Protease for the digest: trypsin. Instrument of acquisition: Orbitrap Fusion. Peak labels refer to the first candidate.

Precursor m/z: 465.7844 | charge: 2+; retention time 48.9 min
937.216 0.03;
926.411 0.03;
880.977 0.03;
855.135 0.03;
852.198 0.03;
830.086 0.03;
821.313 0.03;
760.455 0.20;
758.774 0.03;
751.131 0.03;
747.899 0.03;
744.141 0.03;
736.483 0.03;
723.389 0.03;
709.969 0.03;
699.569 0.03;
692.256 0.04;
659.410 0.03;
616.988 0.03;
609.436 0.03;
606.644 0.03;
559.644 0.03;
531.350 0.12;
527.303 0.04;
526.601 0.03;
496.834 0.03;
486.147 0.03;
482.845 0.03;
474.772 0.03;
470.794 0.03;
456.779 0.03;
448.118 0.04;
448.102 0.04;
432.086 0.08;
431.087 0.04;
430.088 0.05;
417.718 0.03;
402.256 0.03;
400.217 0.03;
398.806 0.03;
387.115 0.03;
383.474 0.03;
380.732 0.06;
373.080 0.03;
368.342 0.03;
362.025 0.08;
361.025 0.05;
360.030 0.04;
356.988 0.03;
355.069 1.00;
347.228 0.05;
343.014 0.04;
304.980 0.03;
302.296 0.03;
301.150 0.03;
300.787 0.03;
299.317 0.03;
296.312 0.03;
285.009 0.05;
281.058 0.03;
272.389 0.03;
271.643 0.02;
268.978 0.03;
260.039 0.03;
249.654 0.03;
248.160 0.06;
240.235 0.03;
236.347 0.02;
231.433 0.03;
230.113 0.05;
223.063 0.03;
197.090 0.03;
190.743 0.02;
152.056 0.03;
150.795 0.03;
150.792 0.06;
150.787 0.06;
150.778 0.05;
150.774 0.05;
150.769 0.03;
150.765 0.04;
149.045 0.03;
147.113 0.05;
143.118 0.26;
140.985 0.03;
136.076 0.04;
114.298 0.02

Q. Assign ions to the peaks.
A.
  143.118 a2
  147.113 y1
  248.160 y2
  301.150 internal-TQA
  347.228 y3
  380.732 y7^2+
  400.217 b4
  456.779 p-H2O^2+
  531.350 y5
  659.410 y6
  760.455 y7

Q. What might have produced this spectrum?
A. GITQAIVTK
Est. probability: 0.99
Alternatives: n/a

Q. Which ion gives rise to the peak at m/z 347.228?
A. m/z 347.228 represents y3, namely the last 3 residues (VTK), charge 1+.

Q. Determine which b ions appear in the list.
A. b4.

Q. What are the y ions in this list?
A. y1, y2, y3, y5, y6 and y7.

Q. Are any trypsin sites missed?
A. Missed cleavages: none.